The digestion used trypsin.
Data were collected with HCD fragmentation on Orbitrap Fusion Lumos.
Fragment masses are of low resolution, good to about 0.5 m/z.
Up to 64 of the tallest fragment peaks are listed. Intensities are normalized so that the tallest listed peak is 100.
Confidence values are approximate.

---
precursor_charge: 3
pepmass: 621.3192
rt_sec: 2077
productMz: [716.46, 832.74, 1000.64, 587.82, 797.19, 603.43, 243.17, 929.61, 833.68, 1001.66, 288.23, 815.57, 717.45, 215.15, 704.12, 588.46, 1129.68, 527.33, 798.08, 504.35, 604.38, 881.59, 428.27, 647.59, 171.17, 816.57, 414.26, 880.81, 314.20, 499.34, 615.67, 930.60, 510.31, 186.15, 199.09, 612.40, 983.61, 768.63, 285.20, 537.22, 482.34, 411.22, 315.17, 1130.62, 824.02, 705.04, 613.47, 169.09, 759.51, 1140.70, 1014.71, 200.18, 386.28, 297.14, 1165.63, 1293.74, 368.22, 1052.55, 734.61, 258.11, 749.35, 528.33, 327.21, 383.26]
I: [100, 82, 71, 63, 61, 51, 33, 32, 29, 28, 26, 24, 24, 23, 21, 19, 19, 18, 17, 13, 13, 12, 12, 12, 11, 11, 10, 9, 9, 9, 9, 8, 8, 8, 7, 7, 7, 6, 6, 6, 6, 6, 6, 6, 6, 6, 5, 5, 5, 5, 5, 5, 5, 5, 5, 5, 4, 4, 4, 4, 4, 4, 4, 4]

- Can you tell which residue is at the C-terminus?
  K, that is, lysine.

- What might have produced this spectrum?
  #1 TPAGEIQLFRPDENFK (99%)

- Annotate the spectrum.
  171.17 (a2); 199.09 (b2); 327.21 (b4); 428.27 (a5); 537.22 (y4); 587.82 (y15+++); 615.67 (precursor-H2O+++); 647.59 (y10++); 704.12 (y11++); 749.35 (y6); 759.51 (y12-H2O++); 768.63 (y12++); 797.19 (y13++); 832.74 (y14++); 880.81 (y15++); 1052.55 (y8); 1165.63 (y9); 1293.74 (y10)

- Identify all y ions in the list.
  y4, y6, y8, y9, y10, y11, y12, y13, y14 and y15.

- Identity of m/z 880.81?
  m/z 880.81 is due to y15++, that is, the last 15 residues (PAGEIQLFRPDENFK), charge 2+.

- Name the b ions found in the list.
  b2 and b4.